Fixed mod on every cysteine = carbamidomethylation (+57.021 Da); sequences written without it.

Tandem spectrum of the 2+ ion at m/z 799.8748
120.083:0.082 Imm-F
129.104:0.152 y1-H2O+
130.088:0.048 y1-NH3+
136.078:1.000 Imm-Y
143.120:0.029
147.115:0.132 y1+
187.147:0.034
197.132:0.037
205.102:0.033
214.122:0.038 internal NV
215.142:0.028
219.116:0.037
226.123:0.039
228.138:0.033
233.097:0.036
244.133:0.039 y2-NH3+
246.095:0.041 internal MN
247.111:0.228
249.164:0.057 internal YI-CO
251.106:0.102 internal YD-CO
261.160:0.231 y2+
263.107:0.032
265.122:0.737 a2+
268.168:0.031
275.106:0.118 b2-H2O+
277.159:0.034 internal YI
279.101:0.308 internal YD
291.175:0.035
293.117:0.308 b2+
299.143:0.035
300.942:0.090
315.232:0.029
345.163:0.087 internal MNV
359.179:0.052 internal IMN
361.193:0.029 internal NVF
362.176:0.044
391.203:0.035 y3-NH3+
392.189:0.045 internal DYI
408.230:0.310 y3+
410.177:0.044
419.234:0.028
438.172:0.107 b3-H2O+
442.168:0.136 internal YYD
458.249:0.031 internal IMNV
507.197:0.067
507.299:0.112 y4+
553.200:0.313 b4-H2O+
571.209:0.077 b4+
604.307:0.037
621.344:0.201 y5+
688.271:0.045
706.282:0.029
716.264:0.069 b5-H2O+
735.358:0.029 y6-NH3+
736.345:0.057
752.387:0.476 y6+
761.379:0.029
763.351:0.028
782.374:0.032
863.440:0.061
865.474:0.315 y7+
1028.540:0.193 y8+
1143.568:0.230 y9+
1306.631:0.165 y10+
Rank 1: EYYDYIMNVFNK
Confidence: firm
Modified residues: none | Precursor mass error: +14.2 ppm | Explained intensity: 83% | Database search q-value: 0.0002 | Measured neutral mass: 1597.735 Da | Residues the ladder does not order: E1-Y2

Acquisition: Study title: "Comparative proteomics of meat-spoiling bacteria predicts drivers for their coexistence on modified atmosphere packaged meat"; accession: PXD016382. Recorded for this sample: material: bacterial cells; medium: meat simulation medium; time: exponential growth phase. Protease for the digest: trypsin. Run on Q Exactive HF-X, fragmented with HCD.